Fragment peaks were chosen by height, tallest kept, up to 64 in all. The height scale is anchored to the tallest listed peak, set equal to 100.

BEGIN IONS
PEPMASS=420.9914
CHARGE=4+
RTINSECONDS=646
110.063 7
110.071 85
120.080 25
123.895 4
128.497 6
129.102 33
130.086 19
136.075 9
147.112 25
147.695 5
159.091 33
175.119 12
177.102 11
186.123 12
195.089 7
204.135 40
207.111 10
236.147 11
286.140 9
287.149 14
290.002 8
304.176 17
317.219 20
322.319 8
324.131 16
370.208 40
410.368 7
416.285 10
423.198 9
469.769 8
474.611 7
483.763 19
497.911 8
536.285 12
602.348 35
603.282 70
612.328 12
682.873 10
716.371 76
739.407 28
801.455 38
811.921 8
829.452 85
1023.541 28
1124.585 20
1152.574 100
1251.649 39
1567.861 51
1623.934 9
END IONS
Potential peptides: {"IFRPSDLIHGEVLGK": "99%"}
Mods: none
Molecular formula: C77H125N21O21
Intensity explained: 59%
Bond coverage: 9 of 14
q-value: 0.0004
Precursor neutral mass: 1679.936 Da
Fragment ions: [(110.071, "immonium H"), (120.080, "immonium F"), (129.102, "y1-H2O+"), (130.086, "y1-NH3+"), (147.112, "y1+"), (186.123, "y2-H2O+"), (195.089, "int. HG"), (204.135, "y2+"), (286.140, "int. GEV"), (304.176, "int. FR"), (317.219, "y3+"), (324.131, "int. HGE"), (370.208, "y7++"), (416.285, "y4+"), (423.198, "int. HGEV"), (602.348, "y6+"), (682.873, "b12++"), (716.371, "b6+"), (739.407, "y7+"), (801.455, "a7+"), (829.452, "b7+"), (1567.861, "y14+")]

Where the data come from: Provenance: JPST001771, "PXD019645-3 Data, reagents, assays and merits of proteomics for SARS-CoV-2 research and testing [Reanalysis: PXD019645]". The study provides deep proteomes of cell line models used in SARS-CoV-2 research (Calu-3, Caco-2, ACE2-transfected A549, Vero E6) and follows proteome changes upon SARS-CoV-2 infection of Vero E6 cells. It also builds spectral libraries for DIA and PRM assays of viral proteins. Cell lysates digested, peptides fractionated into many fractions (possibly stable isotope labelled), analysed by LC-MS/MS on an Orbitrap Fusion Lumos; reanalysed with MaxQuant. Conditions of this sample: material: cells. Digest: trypsin. Spectra were acquired on Orbitrap Fusion Lumos.